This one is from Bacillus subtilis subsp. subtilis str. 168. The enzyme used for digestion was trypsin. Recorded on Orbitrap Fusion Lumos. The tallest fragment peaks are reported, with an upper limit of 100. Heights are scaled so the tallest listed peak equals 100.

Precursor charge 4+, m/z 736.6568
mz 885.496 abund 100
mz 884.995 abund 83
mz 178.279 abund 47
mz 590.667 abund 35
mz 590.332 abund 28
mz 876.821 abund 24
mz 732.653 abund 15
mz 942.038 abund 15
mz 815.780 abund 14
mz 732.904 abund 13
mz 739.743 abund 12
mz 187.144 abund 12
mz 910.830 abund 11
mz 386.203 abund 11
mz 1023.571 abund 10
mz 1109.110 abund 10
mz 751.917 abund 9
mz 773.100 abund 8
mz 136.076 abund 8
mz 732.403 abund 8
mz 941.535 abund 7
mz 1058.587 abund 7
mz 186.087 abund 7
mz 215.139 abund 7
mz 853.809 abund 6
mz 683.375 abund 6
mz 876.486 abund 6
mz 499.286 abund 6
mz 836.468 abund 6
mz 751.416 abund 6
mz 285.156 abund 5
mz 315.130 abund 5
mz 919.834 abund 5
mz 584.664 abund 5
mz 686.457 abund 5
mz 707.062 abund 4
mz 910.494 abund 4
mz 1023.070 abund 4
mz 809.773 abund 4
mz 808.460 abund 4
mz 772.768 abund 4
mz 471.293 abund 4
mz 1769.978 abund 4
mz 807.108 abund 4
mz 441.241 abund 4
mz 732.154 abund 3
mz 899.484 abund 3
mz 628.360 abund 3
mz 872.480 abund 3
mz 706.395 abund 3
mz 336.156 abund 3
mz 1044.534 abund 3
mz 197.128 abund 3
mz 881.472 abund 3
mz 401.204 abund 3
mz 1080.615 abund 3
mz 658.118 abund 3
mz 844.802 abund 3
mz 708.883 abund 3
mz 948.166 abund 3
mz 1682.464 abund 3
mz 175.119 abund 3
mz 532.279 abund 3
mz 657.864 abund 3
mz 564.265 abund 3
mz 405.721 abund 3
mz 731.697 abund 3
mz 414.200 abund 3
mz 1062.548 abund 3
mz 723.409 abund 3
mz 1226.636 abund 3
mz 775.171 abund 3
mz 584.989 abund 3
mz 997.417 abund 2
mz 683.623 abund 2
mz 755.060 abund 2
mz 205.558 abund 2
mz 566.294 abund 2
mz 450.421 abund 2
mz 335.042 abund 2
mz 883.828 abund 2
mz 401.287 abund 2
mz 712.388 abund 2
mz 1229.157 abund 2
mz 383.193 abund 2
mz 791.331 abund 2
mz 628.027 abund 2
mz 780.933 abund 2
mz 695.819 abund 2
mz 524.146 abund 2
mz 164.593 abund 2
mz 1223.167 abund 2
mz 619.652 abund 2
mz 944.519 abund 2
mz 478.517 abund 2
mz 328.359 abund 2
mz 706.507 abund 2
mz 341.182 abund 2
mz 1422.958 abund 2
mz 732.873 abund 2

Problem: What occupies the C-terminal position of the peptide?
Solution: It is arginine (R).

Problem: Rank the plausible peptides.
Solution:
* LTNGIEVTAYIPGIGHNLQEHSVVLIR [99%]

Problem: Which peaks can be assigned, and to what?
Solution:
immonium Y: 136.076
y1: 175.119
a2: 187.144
b2-H2O: 197.128
b2: 215.139
int NGI: 285.156
int TAY: 336.156
b4: 386.203
int EVTA: 401.204
y3: 401.287
int NGIE: 414.200
a5: 471.293
b5: 499.286
y16+++: 590.332
y16+++ iso1: 590.667
y17+++: 628.027
y17+++ iso1: 628.360
y6: 686.457
precursor-H2O++++: 732.154
precursor-NH3++++: 732.403
precursor-NH3++++ iso1: 732.653
precursor-NH3++++ iso2: 732.904
y20+++: 739.743
y13++: 751.416
y13++ iso1: 751.917
y21+++: 772.768
y21+++ iso1: 773.100
y22+++: 815.780
y15++: 836.468
y24+++: 872.480
y16-NH3++: 876.486
b9-H2O: 881.472
y16++: 884.995
y16++ iso1: 885.496
b9: 899.484
y25+++: 910.494
y25+++ iso1: 910.830
y17++: 941.535
y17++ iso1: 942.038
y18++: 1023.070
b10-H2O: 1044.534
y19++: 1058.587
b10: 1062.548
y9: 1080.615
y20++: 1109.110
y22++: 1223.167